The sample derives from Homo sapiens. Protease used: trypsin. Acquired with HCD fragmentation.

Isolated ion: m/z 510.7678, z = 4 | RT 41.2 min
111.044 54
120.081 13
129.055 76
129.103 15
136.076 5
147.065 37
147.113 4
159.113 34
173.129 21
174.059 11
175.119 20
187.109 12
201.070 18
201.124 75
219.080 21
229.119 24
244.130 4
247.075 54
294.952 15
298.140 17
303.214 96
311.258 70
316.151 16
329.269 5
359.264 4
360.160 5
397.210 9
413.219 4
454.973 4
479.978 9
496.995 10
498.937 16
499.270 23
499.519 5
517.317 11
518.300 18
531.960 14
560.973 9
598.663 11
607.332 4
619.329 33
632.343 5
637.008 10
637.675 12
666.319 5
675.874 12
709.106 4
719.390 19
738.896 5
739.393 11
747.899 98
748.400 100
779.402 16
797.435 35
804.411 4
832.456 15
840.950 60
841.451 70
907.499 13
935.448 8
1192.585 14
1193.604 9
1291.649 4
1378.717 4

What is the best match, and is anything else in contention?
MDLSVGSLSDKKFDVDKR
Conf.: firm, 99%

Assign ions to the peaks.
y13++ 13C: 748.400
y13++: 747.899
y2+: 303.214
int(LS): 201.124
y15++ 13C: 841.451
y15++: 840.950
b2+: 247.075
y14++: 797.435
int(SV-CO): 159.113
y10++: 619.329
int(DL): 229.119
y13+++ 13C: 499.270
a2+: 219.080
int(LS-CO): 173.129
y1+: 175.119
y12++: 719.390
y8++: 518.300
int(DLS-H2O): 298.140
int(DLS): 316.151
y13+++: 498.937
y6+: 779.402
y14+++: 531.960
F immonium: 120.081
y7+: 907.499
y11++: 675.874
int(SV): 187.109
y4+: 517.317
y13-NH3++: 739.393
y16+++: 598.663
y17+++: 637.008
y15+++: 560.973
y13-H2O++: 738.896
b3+: 360.160
y5+: 632.343
int(DK): 244.130
y10+++: 413.219

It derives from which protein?
Trinucleotide repeat-containing gene 6B protein (TNRC6B, Q9UPQ9), residues 1083 to 1100.

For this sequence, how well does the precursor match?
Calculation gives m/z 510.7662, hence an error of +3.1 ppm.

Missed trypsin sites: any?
Total missed: 3 (after K11, K12 and K17).